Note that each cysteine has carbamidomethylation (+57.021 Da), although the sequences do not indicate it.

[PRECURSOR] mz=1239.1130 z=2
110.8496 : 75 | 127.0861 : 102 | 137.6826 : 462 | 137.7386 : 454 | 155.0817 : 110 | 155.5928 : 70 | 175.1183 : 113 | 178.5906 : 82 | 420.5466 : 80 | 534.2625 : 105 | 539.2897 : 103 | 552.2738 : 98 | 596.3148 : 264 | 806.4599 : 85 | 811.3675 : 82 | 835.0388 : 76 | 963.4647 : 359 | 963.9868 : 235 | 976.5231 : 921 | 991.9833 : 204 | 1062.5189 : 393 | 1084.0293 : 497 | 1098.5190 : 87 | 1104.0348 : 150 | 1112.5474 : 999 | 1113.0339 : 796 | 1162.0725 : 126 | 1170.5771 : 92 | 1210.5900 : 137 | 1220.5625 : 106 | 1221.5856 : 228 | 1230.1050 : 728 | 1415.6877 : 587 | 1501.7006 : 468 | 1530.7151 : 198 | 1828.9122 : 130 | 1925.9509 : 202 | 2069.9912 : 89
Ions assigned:
127.09 a2
155.08 b2
175.12 y1
534.26 b7-H2O
539.29 y5
552.27 b7
596.31 y6
806.46 y8
963.46 y20²⁺
976.52 y10
991.98 y21²⁺
1062.52 b12
1084.03 y23²⁺
1104.03 y24-NH3²⁺
1112.55 y24²⁺
1162.07 y25²⁺
1210.59 y26²⁺
1230.11 prec-H2O²⁺
1415.69 y15
1501.70 b17
1530.72 y16
1828.91 y19
1925.95 y20
2069.99 y22
Best hit: GPVGPSGPP(ox)GKDGTSGHP(ox)GPIGPP(ox)GPR, probability 60%

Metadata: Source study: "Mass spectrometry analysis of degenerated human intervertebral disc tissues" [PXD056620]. The sample comes from Homo sapiens. Experimental condition: material: intervertebral disc; clinical group: degenerative disc disease. The protease here was trypsin. The fragmentation method was HCD, and the measurements were made on Q Exactive HF.